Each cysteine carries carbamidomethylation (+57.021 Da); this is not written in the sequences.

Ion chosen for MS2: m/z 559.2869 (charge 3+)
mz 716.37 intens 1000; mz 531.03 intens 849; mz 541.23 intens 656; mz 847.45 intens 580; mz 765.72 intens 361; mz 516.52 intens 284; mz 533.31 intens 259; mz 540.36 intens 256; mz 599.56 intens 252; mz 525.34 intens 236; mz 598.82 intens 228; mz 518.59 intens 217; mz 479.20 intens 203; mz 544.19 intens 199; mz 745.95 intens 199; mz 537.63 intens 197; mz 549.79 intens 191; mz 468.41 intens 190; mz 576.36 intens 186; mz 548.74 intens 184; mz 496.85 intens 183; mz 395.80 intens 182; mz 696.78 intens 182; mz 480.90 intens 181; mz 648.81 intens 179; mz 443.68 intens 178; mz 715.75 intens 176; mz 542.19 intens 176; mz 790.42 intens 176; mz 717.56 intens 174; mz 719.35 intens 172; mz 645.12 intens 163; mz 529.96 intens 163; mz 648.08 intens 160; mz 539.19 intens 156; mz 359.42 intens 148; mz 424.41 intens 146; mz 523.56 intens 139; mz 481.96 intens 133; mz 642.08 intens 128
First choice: N(+0.98)LTEEMAGLDEIIVK (confidence 0.75)
Precursor neutral mass: 1674.839 Da
Marked peaks:
716.37 y6
847.45 b8
765.72 b14++
479.20 y9++
395.80 b7++
480.90 b9++
443.68 y8++
790.42 b7
717.56 y6 isotope
719.35 b6
424.41 b8++

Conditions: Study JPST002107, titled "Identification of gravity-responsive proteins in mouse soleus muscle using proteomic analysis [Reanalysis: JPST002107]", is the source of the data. The material is from Mus musculus. Recorded for this sample: strain: C57BL/6J; material: soleus muscle; treatment: hindlimb unloading. Proteins were cut into peptides with trypsin. These spectra were measured on LTQ Orbitrap Elite. Fragment masses are of low resolution, good to about 0.5 m/z.